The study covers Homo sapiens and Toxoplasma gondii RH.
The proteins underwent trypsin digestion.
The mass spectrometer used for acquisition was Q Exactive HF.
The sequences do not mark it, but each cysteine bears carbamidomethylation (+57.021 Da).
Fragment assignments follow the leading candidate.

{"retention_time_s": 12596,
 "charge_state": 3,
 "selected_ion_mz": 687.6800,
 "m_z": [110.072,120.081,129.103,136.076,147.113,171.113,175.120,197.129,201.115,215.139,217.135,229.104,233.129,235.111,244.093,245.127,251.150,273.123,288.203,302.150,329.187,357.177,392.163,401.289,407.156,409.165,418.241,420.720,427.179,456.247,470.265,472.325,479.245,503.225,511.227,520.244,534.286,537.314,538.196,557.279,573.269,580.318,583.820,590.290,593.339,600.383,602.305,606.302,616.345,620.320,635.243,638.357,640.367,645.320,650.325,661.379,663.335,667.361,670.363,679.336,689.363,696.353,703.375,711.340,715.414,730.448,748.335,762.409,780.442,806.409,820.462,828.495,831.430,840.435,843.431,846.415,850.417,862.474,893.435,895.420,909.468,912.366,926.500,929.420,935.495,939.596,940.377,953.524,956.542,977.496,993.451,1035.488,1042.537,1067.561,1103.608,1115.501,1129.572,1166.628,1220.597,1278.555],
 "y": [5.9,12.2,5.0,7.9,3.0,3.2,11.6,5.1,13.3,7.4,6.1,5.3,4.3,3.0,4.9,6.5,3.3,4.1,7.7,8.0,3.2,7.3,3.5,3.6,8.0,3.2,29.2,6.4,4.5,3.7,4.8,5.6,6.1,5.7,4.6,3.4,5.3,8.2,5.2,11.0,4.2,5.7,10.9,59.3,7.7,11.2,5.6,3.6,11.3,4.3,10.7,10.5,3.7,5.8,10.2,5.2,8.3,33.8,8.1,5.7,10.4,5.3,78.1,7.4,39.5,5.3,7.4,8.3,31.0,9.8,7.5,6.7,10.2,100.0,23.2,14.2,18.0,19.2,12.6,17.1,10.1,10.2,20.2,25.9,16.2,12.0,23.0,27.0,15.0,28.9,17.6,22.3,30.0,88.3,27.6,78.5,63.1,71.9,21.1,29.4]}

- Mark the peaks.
  m/z 110.072: H immonium
m/z 120.081: F immonium
m/z 136.076: Y immonium
m/z 175.120: y1
m/z 217.135: a2
m/z 245.127: b2
m/z 357.177: int. NEI
m/z 392.163: int. PMY
m/z 407.156: int. YNE
m/z 418.241: y4
m/z 420.720: y8++
m/z 456.247: int. NEIV
m/z 520.244: int. YNEI
m/z 534.286: y10++
m/z 538.196: int. MYNE
m/z 573.269: y6-NH3
m/z 583.820: y11++
m/z 590.290: y6
m/z 640.367: y12++
m/z 703.375: y7
m/z 748.335: int. PMYNEI
m/z 840.435: y8
m/z 843.431: y15++
m/z 953.524: y9
m/z 1067.561: y10
m/z 1166.628: y11

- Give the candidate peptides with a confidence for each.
  FPMYNEIVNIHLGDGSVR (99%)

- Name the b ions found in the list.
  b2.

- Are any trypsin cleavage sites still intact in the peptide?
  None.

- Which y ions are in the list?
  y1, y4, y6, y7, y8, y9, y10, y11, y12 and y15.